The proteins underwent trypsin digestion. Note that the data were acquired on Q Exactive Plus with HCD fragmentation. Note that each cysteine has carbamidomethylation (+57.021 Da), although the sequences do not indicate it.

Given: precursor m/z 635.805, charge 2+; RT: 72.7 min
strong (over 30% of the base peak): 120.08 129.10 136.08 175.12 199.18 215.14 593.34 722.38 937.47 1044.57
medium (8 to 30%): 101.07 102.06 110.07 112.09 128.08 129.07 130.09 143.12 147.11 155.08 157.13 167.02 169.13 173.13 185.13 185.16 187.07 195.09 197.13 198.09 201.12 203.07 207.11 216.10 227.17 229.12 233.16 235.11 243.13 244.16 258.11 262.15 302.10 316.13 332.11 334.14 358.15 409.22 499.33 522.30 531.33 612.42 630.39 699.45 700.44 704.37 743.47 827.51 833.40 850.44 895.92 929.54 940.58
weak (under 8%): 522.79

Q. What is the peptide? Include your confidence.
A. EGFSQEALFSR
How sure: near certain

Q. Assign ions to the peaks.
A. 101.07 imm. Q | 102.06 a(1) | 112.09 imm. R-17 | 120.08 imm. F | 175.12 y(1) | 187.07 b(2) | 262.15 y(2) | 316.13 b(3)-18 | 334.14 b(3) | 409.22 y(3) | 522.30 y(4) | 593.34 y(5) | 704.37 y(6)-18 | 722.38 y(6) | 850.44 y(7) | 937.47 y(8)
Probable co-eluting peptide: LLDDALVDIKR (2+), giving 227.17 b(2) | 531.33 y(4) | 630.39 y(5) | 743.47 y(6) | 929.54 y(8) | 1044.57 y(9)